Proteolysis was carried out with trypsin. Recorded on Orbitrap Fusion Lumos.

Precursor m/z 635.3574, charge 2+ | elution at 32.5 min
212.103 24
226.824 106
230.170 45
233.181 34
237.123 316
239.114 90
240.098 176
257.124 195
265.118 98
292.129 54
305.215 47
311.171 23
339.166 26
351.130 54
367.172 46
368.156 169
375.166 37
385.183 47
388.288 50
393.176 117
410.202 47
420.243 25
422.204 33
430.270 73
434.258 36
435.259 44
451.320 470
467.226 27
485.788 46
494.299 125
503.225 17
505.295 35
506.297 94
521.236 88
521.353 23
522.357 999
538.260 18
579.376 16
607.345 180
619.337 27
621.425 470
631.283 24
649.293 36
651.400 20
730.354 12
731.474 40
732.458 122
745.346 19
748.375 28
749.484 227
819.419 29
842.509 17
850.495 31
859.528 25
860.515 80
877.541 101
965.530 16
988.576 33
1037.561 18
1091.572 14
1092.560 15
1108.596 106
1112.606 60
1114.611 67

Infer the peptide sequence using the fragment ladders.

Neutral mass 1268.700 Da (precursor m/z 635.3574, 2+).

y ladder from the C-terminus, baseline water + proton = 19.018:
y1 451.320: +432.302 = K(+304.21)
y2 522.357: +71.037 = A
y3 621.425: +99.068 = V
y4 749.484: +128.059 = Q
y5 877.541: +128.057 = Q
Difference between MH+ and the last y ion: 392.17 = an open gap

Reading the b ions from the N-terminus, with a proton (1.007) as the start:
b2 265.118: +264.111 = possibly T + Y
b3 393.176: +128.058 = Q
b4 521.236: +128.060 = Q
b5 649.293: +128.057 = Q
Interval from the last b ion to the full peptide (MH+ less H2O): 602.40 = an open gap

Reading, N- to C-terminus: [264.111]QQQVAK[TMTpro] (unresolved stretches are given as masses).

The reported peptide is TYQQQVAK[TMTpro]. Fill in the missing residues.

- TY: calculated 264.111, observed 264.111
Whole peptide: calculated 1268.705 Da, measured 1268.700.

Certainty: 0.99
Interpreted peaks: 237.123 [a2], 257.124 [QQ internal], 265.118 [b2], 292.129 [YQ internal], 305.215 [intact tag], 375.166 [b3-H2O], 385.183 [QQQ internal], 393.176 [b3], 451.320 [y1], 503.225 [b4-H2O], 521.236 [b4], 522.357 [y2], 621.425 [y3], 631.283 [b5-H2O], 649.293 [b5], 730.354 [b6-H2O], 731.474 [y4-H2O], 732.458 [y4-NH3], 749.484 [y4], 860.515 [y5-NH3], 877.541 [y5], 988.576 [y6-NH3]